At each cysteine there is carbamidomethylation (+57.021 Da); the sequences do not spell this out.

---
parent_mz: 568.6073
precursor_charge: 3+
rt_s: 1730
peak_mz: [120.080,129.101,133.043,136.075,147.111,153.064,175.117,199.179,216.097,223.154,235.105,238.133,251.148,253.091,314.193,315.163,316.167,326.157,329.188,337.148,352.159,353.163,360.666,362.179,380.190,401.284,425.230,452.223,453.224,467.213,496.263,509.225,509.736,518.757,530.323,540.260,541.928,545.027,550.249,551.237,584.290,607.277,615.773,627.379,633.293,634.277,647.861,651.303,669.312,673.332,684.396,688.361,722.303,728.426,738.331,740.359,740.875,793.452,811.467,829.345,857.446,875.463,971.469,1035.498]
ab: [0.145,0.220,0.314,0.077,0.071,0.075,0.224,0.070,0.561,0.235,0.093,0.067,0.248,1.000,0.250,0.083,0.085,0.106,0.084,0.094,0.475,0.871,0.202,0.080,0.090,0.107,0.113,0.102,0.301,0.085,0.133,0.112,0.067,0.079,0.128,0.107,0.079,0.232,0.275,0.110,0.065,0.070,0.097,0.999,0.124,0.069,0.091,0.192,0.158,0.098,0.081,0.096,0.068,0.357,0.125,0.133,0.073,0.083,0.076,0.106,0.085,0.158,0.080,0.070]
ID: HIESTTCM[Oxidation]TPELLR
Probability correct: 0.99
Not ruled out: n/a
Mods: oxidation on M8
Precursor mass error: -1.0 ppm
Intensity explained: 35%
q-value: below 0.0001
Protein match: NUP160 middle TPR domain-containing protein (npp-6, Q8T8M4)
Position in protein: 1113-1126
Organism: Caenorhabditis elegans
Observed mass: 1702.800 Da
Residues the ladder does not order: H1-I2, S4-T6
Ions assigned:
  133.043 immonium C(cam)
  175.117 y1
  223.154 a2
  251.148 b2
  314.193 y5++
  326.157 b6-H2O++
  362.179 b3-H2O
  380.190 b3
  401.284 y3
  509.736 y8-NH3++
  530.323 y4
  627.379 y5
  651.303 b6-H2O
  669.312 b6
  728.426 y6
  811.467 y7-CH4SO
  829.345 b7
  857.446 y7-H2O
  875.463 y7
  1035.498 y8

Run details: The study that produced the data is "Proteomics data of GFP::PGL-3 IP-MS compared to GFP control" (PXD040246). The biological source of the sample is Caenorhabditis elegans. Sample conditions: material: embryos; treatment: heat stress (26 °C); extract: GFP-Trap immunoprecipitation. Digestion enzyme: trypsin. Fragmentation: HCD; instrument: Orbitrap Exploris 480.